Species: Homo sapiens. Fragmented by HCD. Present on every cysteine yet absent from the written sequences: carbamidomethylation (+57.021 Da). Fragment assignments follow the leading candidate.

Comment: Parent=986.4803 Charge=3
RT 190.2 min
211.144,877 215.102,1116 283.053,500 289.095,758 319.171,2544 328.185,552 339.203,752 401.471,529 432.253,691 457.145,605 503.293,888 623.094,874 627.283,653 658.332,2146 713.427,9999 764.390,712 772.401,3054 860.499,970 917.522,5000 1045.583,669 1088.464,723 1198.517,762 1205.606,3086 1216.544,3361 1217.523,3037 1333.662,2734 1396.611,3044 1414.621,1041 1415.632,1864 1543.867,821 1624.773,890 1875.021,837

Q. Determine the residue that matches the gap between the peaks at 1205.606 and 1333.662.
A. The interval measures 128.056 and matches glutamine (Q), residue mass 128.059.

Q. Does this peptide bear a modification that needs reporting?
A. None to report.

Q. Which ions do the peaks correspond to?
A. 713.43 is y7, 917.52 is y9, 1216.54 is b10, 1205.61 is y11, 772.40 is y14²⁺, 1396.61 is b12-H2O, 1333.66 is y12, 319.17 is y3, 658.33 is y12-H2O²⁺, 215.10 is b2, 1414.62 is b12, 860.50 is y8, 1624.77 is b14, 503.29 is y5, 211.14 is internal PI, 1198.52 is b10-H2O, 289.10 is internal QC, 339.20 is internal PIQ, 432.25 is y4, 1045.58 is y10, 328.19 is b3

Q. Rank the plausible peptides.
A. DVLMDQHFTEPTPIQCQGFPLALSGR - 0.99

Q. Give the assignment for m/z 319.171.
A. At m/z 319.171: y3, corresponding to the last 3 residues (SGR), charge 1+.

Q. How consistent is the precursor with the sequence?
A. The mass error is -0.7 ppm, as the calculated m/z is 986.4810.

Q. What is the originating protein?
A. Probable ATP-dependent RNA helicase DDX17 (DDX17, Q92841), residues 184 to 209.